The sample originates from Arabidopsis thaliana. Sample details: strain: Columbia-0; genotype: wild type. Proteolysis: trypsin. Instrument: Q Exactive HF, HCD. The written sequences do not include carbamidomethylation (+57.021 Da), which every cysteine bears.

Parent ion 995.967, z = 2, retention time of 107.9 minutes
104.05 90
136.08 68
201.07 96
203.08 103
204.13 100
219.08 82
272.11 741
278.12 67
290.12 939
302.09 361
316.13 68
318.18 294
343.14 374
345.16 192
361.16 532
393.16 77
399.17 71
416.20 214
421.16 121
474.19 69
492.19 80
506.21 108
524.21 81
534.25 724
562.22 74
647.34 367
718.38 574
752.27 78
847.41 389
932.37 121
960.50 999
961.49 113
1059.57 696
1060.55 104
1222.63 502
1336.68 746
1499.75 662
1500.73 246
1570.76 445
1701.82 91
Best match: MSAMAYNYVLEALSENGK (confident)
Elemental formula: C86H135N21O29S2 | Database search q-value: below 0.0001 | Order taken from the database: M1-S2, S14-E15, G17-K18
Fragment matches: 104.05: immonium M | 136.08: immonium Y | 201.07: b2-H2O | 203.08: int. AM | 204.13: y2 | 219.08: b2 | 272.11: b3-H2O | 278.12: int. YN | 290.12: b3 | 318.18: y3 | 361.16: int. SAMA | 393.16: a4 | 421.16: b4 | 474.19: b5-H2O | 492.19: b5 | 534.25: y5 | 647.34: y6 | 718.38: y7 | 752.27: b7-NH3 | 847.41: y8 | 932.37: b8 | 960.50: y9 | 1059.57: y10 | 1222.63: y11 | 1336.68: y12 | 1499.75: y13 | 1570.76: y14 | 1701.82: y15